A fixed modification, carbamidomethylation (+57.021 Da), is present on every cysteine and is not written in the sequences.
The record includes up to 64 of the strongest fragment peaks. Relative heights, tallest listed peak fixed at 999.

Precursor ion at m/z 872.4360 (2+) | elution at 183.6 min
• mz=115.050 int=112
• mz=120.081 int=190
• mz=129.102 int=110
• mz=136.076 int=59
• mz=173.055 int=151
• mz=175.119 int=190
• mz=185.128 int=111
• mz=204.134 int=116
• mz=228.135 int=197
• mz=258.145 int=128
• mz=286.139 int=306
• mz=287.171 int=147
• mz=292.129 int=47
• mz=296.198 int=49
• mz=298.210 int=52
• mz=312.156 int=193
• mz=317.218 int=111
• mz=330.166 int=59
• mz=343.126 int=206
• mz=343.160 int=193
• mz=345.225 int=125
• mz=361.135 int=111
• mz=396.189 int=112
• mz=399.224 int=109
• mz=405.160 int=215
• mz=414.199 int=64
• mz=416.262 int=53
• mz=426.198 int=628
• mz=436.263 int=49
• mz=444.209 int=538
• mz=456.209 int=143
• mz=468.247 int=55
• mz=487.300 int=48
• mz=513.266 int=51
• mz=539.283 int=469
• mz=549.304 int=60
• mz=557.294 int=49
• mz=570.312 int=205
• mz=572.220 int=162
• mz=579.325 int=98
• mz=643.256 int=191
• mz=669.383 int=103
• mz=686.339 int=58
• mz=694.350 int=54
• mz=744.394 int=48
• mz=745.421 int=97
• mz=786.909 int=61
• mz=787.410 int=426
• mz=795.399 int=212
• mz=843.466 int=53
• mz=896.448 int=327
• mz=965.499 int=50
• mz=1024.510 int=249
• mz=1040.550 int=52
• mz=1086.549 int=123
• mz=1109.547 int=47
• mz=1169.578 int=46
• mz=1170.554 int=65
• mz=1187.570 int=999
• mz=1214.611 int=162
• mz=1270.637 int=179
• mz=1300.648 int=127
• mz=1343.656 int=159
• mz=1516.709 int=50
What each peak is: 175.119: y1 | 345.225: y3 | 579.325: y5 | 694.350: y6 | 795.399: y7 | 896.448: y8 | 1024.510: y9 | 1187.570: y10 | 1300.648: y11 | 115.050: b1 | 228.135: b2 | 343.160: b3 | 444.209: b4 | 557.294: b5 | 1170.554: y10-NH3 | 426.198: b4-H2O | 539.283: b5-H2O | 258.145: internal-SGI | 292.129: internal-YQ | 312.156: internal-IDT-H2O | 330.166: internal-IDT | 120.081: imm F | 136.076: imm Y
Sequences that fit:
- (carb)-AIDTIYQTTDFSGIR [99%]
PTMs: carbamylation on the N-terminus | Molecular formula: C76H118N20O27 | Calculated mass: 1742.8475 Da | Matched intensity: 53% | Backbone bonds with an ion: 12 of 14 | Source protein: Disintegrin and metalloproteinase domain-containing protein 10 (ADAM10, O14672) | Position in protein: 252-266 | Protein's organism: Homo sapiens | Residues the ladder does not order: F11-S12, G13-I14

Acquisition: The biological material was derived from Homo sapiens. Sample conditions: material: cells; strain: 143B.TK- and its rho0 derivative (mixed); method: SILAC labelling, Q Exactive; silac mix: rho0 cells versus parental 143B.TK- cells. Digest: trypsin. How were the ions fragmented? By HCD.